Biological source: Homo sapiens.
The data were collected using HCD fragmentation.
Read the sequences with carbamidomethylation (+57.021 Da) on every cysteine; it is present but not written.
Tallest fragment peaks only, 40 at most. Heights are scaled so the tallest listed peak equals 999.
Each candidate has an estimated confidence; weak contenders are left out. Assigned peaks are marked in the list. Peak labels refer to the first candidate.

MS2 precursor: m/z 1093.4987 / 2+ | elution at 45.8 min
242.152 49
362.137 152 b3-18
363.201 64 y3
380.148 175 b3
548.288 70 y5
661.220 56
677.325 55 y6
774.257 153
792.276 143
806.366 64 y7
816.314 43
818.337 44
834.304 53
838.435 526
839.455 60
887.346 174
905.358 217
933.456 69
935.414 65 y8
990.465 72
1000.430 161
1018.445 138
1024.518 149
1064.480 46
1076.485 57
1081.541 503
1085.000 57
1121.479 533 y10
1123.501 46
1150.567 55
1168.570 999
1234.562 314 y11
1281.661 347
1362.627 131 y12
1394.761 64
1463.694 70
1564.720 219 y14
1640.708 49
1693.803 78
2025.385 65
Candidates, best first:
1) YSEIQ[Deamidated]TTQLGEEEEANTSR | 0.70
2) YSEIQTTQLGEEEEANTSR picked at isotope +1 | 0.25